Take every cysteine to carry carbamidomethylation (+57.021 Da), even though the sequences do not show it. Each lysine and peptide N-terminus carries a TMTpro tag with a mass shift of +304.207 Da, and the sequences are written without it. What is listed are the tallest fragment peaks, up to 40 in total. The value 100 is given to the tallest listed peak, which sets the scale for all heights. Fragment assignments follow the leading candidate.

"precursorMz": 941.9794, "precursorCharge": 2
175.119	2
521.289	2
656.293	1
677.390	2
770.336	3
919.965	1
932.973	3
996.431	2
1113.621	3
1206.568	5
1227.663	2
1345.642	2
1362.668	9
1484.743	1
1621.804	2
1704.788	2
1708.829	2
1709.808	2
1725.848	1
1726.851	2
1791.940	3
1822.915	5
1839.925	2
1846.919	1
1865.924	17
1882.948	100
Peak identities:
y1	175.119
y5	656.293
y6	770.336
y8	996.431
y10	1206.568
y11	1362.668
b2	521.289
b3	677.390
b7	1113.621
b8	1227.663
b10	1484.743
b11	1621.804
b12	1708.829
y11-17	1345.642
parent-18^2+	932.973
parent	1882.948
Best hit: TDRPIPENPCHSR
How sure: near certain
PTMs: only the fixed ones
Formula: C72[13C]7H128N24[15N]2O25S
Monoisotopic mass: 1881.9440 Da
Backbone bonds with an ion: 8 of 12
Protein's organism: Python bivittatus
Precursor neutral mass: 1881.944 Da
Order not fixed by the main ion series: T1-D2, P4-I5, P6-E7, P9-C10

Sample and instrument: Taxonomy: Python bivittatus. Recorded for this sample: material: heart ventricle tissue; mixed: pooled feeding timepoints (TMT multiplex). Digested with trypsin. Spectrometer: Q Exactive HF-X. Peaks come from MaxQuant's processed lists, in which most multiply charged fragments are given as 1+.